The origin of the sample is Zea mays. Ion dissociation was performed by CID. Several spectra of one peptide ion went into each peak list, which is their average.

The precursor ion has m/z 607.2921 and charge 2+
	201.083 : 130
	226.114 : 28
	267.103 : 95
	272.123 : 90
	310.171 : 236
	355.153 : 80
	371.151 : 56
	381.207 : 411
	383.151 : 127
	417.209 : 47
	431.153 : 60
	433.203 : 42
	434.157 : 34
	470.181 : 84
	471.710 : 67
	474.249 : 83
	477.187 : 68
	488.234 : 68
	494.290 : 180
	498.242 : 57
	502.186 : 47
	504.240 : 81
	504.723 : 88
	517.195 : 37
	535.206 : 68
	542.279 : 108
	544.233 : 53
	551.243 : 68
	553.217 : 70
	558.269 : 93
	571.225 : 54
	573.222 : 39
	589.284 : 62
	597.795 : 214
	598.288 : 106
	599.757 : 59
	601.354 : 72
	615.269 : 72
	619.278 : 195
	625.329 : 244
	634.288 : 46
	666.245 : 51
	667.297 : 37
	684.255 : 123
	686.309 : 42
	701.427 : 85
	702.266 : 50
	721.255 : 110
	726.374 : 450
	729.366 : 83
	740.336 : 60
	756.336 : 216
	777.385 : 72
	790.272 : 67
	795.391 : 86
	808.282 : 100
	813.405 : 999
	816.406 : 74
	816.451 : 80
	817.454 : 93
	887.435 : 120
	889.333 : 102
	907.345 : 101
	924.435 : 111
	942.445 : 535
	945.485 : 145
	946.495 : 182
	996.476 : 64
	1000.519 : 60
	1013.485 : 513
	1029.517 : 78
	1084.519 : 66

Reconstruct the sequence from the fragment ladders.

The precursor appears at m/z 607.2921 with charge 2+; its neutral mass is 1212.570 Da.

Reading from the C-terminal end, the y series starts at water plus a proton (19.018):
y2 310.171: +291.153 = a mass that would fit K + Y
y3 381.207: +71.036 = A
y4 494.290: +113.083 = L/I
y5 625.329: +131.039 = M
y6 726.374: +101.045 = T
y7 813.405: +87.031 = S
y8 942.445: +129.040 = E
y9 1013.485: +71.040 = A
y10 1084.519: +71.034 = A
From: last y ion; to: whole peptide (MH+); difference: 129.06 = E

In the b series, reading runs from the N-terminus and begins at a proton (1.007):
b2 201.083: +200.076 = a mass that would fit A + E, or C + P
b3 272.123: +71.040 = A

Putting the steps together: EAAESTMLA(291.153 Da). This is not a full sequence. I and L are not distinguished.

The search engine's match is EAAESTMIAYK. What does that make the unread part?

Gap 291.153 -> YK (291.158)
The peptide's calculated mass is 1212.570 Da.

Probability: 0.99
Peak labels:
201.08: b2
272.12: b3
310.17: y2
381.21: y3
383.15: b4-H2O
417.21: internal-TMIA
433.20: internal-STMI
470.18: b5-H2O
494.29: y4
498.24: y9-H2O²⁺
571.23: b6-H2O
625.33: y5
702.27: b7-H2O
726.37: y6
795.39: y7-H2O
813.41: y7
924.44: y8-H2O
942.45: y8
1013.49: y9
1084.52: y10